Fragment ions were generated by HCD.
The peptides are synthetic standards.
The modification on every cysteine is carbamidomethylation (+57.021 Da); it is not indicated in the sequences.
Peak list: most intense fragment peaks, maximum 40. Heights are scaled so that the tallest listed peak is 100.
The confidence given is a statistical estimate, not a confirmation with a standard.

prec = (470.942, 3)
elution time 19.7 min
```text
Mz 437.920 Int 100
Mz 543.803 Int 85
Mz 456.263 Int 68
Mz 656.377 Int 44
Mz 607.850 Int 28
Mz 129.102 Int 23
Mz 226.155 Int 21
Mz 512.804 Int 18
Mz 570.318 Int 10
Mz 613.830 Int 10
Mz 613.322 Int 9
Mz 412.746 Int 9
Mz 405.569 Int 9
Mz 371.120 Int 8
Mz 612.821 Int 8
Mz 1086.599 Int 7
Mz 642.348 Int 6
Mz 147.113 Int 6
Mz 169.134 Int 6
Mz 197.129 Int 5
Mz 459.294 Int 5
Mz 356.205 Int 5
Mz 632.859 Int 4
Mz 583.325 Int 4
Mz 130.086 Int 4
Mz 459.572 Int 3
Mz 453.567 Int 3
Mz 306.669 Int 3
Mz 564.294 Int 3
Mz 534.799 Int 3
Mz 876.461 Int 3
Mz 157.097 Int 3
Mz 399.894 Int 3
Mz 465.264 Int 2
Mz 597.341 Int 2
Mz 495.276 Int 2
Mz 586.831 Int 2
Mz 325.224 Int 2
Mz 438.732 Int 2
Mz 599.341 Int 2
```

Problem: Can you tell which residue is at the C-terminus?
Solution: It is lysine (K).

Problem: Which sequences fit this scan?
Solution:
1) VPKPLCEKGLAAK | 0.99

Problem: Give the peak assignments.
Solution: [(147.113, "y1"), (459.294, "y5"), (876.461, "y8"), (438.732, "y8^2"), (495.276, "y9^2"), (1086.599, "y10"), (543.803, "y10^2"), (607.850, "y11^2"), (405.569, "y11^3"), (656.377, "y12^2"), (437.920, "y12^3"), (197.129, "b2"), (325.224, "b3"), (597.341, "b11^2"), (632.859, "b12^2"), (129.102, "y1-H2O"), (130.086, "y1-NH3"), (534.799, "y10-H2O^2"), (599.341, "y11-NH3^2"), (169.134, "a2"), (465.264, "p-NH3^3")]